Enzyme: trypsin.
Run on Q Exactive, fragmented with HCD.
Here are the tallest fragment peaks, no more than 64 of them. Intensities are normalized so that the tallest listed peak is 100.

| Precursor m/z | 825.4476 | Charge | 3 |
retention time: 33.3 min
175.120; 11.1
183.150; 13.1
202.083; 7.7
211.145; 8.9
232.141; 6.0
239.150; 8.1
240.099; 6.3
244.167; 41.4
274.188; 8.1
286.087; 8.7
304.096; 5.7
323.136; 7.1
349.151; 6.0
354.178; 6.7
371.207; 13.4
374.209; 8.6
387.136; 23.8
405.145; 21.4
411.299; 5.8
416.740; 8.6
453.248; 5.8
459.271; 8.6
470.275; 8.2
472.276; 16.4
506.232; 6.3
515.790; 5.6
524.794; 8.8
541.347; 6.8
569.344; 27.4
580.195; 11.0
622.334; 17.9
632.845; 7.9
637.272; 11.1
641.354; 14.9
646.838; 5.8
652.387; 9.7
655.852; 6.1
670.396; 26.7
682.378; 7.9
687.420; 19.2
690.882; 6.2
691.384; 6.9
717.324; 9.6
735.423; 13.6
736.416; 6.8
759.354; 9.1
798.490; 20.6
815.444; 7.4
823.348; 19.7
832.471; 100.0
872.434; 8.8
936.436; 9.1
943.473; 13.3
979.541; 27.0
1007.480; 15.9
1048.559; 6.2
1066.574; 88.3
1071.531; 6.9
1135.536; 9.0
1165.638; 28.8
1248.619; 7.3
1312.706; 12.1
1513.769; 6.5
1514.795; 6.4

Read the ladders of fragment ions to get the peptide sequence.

Neutral precursor mass: 2473.321 Da, from m/z 825.4476 at charge 3+.

Stepping through the y ions from the C-terminus, beginning from water plus a proton (19.018):
y1 175.120: +156.102 = R
y2 232.141: +57.021 = G
y4 459.271: +227.130 = a gap (could be A + R, or L/I + N, or Q + V, in either order)
y5 622.334: +163.063 = Y
y6 735.423: +113.089 = L/I
y7 832.471: +97.048 = P
y8 979.541: +147.070 = F
y9 1066.574: +87.033 = S
y10 1165.638: +99.064 = V
y11 1312.706: +147.068 = F
y13 1513.769: +201.063 = a gap (could be N + S, in either order)
The last y ion falls 960.56 short of MH+, which corresponds to a stretch that the mass alone does not identify

Beginning at a proton (1.007), read the b ions from the N-terminus:
b? 371.207: +370.200 = a stretch that the mass alone does not identify
b? 470.275: +99.068 = V
b? 569.344: +99.069 = V
b? 670.396: +101.052 = T
b? 798.490: +128.094 = K

Across the two ladders, b 798.490 to the complement of y 1513.769: 163.08 = Y

That gives [370.200]VVTKY[201.063]FVSFPLY[227.130]GR; these steps do not settle the rest. Each L may be isoleucine.

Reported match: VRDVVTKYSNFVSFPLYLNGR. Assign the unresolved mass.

370.200: VRD, 370.196 by calculation
201.063: SN, 201.075 by calculation
227.130: LN, 227.127 by calculation
Whole peptide: calculated 2473.312 Da, measured 2473.321.

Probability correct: 99%
Peaks accounted for:
* 175.120 = y1
* 183.150 = PL-CO internal
* 202.083 = SN internal
* 211.145 = PL internal
* 232.141 = y2
* 239.150 = b2-NH3
* 349.151 = SNF internal
* 354.178 = b3-NH3
* 371.207 = b3
* 374.209 = PLY internal
* 416.740 = y7++
* 453.248 = b4-NH3
* 459.271 = y4
* 470.275 = b4
* 472.276 = b8-H2O++
* 515.790 = b9-H2O++
* 524.794 = b9++
* 541.347 = a5
* 569.344 = b5
* 622.334 = y5
* 646.838 = b11-NH3++
* 652.387 = b6-H2O
* 670.396 = b6
* 735.423 = y6
* 798.490 = b7
* 815.444 = y7-NH3
* 832.471 = y7
* 979.541 = y8
* 1048.559 = y9-H2O
* 1066.574 = y9
* 1165.638 = y10
* 1312.706 = y11
* 1513.769 = y13